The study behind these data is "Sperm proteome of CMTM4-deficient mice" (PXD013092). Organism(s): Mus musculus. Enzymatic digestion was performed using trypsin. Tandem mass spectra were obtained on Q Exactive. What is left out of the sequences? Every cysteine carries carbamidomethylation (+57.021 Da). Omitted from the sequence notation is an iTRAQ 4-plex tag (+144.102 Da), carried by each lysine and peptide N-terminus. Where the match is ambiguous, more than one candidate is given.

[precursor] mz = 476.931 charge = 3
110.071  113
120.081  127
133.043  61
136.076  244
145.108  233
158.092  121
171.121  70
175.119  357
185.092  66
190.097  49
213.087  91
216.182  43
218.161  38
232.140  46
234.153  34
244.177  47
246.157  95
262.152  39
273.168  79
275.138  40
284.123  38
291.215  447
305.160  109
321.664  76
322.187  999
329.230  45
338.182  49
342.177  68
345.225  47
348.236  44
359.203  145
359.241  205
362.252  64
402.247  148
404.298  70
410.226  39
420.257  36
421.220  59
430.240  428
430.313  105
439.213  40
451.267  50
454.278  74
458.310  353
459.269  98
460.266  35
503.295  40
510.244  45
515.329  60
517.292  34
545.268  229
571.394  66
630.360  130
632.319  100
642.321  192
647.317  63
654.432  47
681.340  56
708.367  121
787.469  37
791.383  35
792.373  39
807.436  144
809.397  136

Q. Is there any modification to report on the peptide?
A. No modification to report.

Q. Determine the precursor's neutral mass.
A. It is 1427.771 Da, since (m/z − 1.00728) × 3 gives that value.

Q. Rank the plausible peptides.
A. TLVLTDPDAPSR (99%)

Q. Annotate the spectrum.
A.
175.119: y1+
262.152: y2+
359.203: y3+
430.240: y4+
545.268: y5+
642.321: y6+
321.664: y6++
246.157: b1+
359.241: b2+
458.310: b3+
571.394: b4+
787.469: b6+
158.092: y1-NH3+
342.177: y3-NH3+
654.432: b5-H2O+
218.161: a1+
430.313: a3+
284.123: int. PDA
145.108: intact tag